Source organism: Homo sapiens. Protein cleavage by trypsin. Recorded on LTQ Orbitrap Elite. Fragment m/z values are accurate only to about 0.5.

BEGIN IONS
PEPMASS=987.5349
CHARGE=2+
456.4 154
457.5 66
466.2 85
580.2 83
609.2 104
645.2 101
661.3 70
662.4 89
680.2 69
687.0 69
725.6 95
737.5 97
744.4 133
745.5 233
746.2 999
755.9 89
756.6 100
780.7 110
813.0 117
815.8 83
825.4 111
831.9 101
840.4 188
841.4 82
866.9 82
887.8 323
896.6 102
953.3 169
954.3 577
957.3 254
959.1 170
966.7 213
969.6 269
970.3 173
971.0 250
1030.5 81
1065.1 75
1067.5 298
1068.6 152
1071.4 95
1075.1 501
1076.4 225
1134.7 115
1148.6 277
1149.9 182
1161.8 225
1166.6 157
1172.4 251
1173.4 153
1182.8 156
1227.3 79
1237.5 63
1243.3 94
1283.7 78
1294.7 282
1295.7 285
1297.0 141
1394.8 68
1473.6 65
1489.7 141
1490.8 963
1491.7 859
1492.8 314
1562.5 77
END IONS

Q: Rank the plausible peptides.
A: ISLGLPVGAVINC[Carbamidomethyl]ADNTGAK[Label:2H(4)] [99%]

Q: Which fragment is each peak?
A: a5 at 456.4; b5-H2O at 466.2; y6 at 609.2; b7-H2O at 662.4; y7 at 680.2; b8 at 737.5; y15^2+ at 746.2; y8 at 840.4; y8 isotope at 841.4; y18^2+ at 887.8; y9 at 954.3; y10 at 1067.5; y10 isotope at 1068.6; b12 at 1134.7; y11-H2O at 1148.6; y11 at 1166.6; y12 at 1237.5; b13 or y13 at 1294.7; y15-NH3 at 1473.6; y15 at 1490.8; y15 isotope at 1491.7

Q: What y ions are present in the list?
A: y6, y7, y8, y9, y10, y11, y12, y15 and y18.

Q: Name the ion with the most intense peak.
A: For m/z 746.2, the assignment is y15^2+: the last 15 residues (PVGAVINCADNTGAK), charge 2+.

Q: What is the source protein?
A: Large ribosomal subunit protein uL14 (RPL23, P62829), residues 16 to 35.

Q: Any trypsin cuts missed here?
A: No, none.